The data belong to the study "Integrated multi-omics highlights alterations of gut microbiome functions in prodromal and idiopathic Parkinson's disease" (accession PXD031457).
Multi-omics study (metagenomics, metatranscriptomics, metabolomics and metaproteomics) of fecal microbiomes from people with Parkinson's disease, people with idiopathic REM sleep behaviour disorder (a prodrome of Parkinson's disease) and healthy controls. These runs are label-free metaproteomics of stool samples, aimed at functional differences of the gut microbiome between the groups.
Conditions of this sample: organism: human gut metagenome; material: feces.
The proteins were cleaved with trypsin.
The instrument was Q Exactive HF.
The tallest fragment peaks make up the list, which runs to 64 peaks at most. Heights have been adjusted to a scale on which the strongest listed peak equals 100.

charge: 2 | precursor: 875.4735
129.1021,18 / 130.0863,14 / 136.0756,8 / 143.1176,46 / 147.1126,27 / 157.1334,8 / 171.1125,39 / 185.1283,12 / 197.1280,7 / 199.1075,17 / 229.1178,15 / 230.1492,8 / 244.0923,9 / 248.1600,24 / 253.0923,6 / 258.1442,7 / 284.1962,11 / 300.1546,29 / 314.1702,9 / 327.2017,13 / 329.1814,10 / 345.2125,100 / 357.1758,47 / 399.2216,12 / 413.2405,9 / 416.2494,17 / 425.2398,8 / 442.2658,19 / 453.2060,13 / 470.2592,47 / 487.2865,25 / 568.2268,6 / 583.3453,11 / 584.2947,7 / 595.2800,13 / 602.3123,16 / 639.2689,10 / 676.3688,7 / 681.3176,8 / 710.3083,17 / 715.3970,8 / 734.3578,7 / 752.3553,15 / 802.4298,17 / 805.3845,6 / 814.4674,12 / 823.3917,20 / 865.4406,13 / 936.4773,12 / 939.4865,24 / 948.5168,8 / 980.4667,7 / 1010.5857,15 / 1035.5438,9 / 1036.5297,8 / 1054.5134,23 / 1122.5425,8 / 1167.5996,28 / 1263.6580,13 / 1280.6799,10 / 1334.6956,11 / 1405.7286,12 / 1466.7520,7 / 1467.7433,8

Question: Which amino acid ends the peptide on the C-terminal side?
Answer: Lysine (K)

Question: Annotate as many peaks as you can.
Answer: [(147.1126, "y1 +K"), (248.1600, "y2 +T"), (345.2125, "y3 +P"), (416.2494, "y4 +A"), (487.2865, "y5 +A"), (602.3123, "y6 +D"), (715.3970, "y7 +I"), (802.4298, "y8 +S"), (939.4865, "y9 +H"), (1054.5134, "y10 +D"), (1167.5996, "y11 +L"), (1280.6799, "y12 +I"), (676.3688, "y13++ +A"), (1466.7520, "y14 +D"), (171.1125, "b2 +GI"), (284.1962, "b3 +I"), (399.2216, "b4 +D"), (470.2592, "b5 +A"), (583.3453, "b6 +I"), (948.5168, "b9 +LDH"), (1035.5438, "b10 +S"), (1263.6580, "b12 +ID"), (1334.6956, "b13 +A"), (1405.7286, "b14 +A"), (129.1021, "y1-H2O"), (130.0863, "y1-NH3"), (230.1492, "y2-H2O"), (327.2017, "y3-H2O"), (143.1176, "a2"), (442.2658, "a5"), (157.1334, "int(AI-CO)"), (185.1283, "int(AI)"), (199.1075, "int(PT)"), (229.1178, "int(ID)"), (253.0923, "int(DH)"), (300.1546, "int(IDA)"), (413.2405, "int(IIDA)"), (453.2060, "int(LDHS)"), (1467.7433, "y14 isotope")]

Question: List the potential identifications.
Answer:
1) GIIDAILDHSIDAAPTK, 0.99

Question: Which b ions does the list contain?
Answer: b2, b3, b4, b5, b6, b9, b10, b12, b13 and b14.

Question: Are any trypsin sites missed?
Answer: No.

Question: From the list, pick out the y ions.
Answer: y1, y2, y3, y4, y5, y6, y7, y8, y9, y10, y11, y12, y13 and y14.